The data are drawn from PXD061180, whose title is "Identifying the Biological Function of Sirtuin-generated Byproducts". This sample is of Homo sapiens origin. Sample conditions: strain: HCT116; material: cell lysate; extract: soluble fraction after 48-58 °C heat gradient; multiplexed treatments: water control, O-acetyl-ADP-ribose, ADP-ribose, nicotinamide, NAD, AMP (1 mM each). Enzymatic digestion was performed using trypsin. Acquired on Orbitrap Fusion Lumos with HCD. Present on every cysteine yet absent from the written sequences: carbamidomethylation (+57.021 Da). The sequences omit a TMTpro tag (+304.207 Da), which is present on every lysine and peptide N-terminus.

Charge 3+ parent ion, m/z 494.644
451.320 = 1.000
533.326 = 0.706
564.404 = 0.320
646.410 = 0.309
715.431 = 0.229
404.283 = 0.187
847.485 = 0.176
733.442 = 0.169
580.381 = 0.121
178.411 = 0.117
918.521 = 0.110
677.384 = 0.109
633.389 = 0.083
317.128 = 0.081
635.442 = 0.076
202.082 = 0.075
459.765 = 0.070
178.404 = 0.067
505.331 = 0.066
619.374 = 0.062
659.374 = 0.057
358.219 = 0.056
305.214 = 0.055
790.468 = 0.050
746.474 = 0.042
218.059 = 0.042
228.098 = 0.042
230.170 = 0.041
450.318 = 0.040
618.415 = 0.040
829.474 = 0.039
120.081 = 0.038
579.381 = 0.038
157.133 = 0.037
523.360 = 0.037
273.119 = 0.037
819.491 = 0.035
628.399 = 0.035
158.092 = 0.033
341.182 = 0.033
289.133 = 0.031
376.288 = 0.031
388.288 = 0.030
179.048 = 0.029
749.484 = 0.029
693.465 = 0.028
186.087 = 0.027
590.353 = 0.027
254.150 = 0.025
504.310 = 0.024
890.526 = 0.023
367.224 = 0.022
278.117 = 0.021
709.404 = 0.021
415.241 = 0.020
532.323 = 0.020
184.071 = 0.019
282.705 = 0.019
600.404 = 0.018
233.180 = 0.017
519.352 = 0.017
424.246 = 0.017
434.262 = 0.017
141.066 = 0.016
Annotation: 451.32 = y1; 564.40 = y2; 282.71 = y2(2+); 635.44 = y3; 749.48 = y4; 404.28 = b1; 533.33 = b2; 646.41 = b3; 733.44 = b4; 847.49 = b5; 918.52 = b6; 819.49 = y5-NH3; 628.40 = b3-H2O; 715.43 = b4-H2O; 829.47 = b5-H2O; 376.29 = a1; 505.33 = a2; 618.42 = a3; 890.53 = a6; 158.09 = int(NA-CO); 184.07 = int(SN-H2O); 186.09 = int(NA); 202.08 = int(SN); 273.12 = int(SNA); 305.21 = whole tag
Proposed peptide: VEISNAIK
Assignment confidence: 0.99
Modified residues: only the fixed ones
Matched intensity: 70%
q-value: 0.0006
Protein: Nuclear autoantigen Sp-100 (SP100, P23497)
Protein positions: 62-69
Organism: Homo sapiens
Residues whose order the peaks leave open: none